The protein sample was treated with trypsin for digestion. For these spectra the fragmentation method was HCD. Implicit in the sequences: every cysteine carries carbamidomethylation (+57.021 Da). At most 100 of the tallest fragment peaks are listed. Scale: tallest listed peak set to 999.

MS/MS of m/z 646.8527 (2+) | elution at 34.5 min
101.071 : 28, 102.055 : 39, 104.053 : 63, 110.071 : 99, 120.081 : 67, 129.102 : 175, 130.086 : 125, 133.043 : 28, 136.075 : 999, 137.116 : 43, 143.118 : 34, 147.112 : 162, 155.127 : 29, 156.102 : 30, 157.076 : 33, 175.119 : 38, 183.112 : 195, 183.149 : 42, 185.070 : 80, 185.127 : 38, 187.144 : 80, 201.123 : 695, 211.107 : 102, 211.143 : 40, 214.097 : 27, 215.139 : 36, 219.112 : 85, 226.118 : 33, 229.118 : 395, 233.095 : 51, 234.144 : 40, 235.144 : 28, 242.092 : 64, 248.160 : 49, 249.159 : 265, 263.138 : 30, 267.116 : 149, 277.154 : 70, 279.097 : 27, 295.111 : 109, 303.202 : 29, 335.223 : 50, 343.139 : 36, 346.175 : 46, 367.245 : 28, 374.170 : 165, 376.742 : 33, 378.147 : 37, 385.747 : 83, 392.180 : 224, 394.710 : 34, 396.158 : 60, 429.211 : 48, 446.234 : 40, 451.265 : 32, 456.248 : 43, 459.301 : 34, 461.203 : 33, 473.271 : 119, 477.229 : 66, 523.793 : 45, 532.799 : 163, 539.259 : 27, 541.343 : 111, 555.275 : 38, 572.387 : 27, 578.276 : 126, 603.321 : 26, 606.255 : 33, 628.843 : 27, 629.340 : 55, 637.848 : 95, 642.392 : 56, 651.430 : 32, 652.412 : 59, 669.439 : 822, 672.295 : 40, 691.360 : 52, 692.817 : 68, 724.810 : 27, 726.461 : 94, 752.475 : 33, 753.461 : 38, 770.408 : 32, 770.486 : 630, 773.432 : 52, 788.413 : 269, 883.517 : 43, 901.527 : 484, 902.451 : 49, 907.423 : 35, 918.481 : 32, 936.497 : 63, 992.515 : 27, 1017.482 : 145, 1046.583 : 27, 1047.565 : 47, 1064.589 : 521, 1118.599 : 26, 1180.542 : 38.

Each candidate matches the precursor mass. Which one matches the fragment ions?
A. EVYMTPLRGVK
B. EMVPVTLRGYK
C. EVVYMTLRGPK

A fits best. Matching the b and y ions to the spectrum gives 14 for A, 2 for B and 5 for C.

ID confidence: very strong
Fragment ions: 102.06 [a1], 104.05 [imm. M], 129.10 [y1-H2O], 130.09 [y1-NH3], 136.08 [imm. Y], 147.11 [y1], 183.15 [internal PL-CO], 201.12 [a2], 211.11 [b2-H2O], 211.14 [internal PL], 229.12 [b2], 233.10 [internal MT], 235.14 [internal VY-CO], 263.14 [internal VY], 267.12 [internal YM-CO], 295.11 [internal YM], 303.20 [y3], 335.22 [y6++], 367.25 [internal PLR], 374.17 [b3-H2O], 376.74 [y7-H2O++], 378.15 [internal YMT-H2O], 385.75 [y7++], 392.18 [b3], 396.16 [internal YMT], 451.27 [y8++], 459.30 [y4], 523.79 [y9-H2O++], 532.80 [y9++], 572.39 [y5], 606.26 [b5-H2O], 637.85 [prec-H2O++], 652.41 [y6-NH3], 669.44 [y6], 752.48 [y7-H2O], 753.46 [y7-NH3], 770.49 [y7], 883.52 [y8-H2O], 901.53 [y8], 1046.58 [y9-H2O], 1047.57 [y9-NH3], 1064.59 [y9]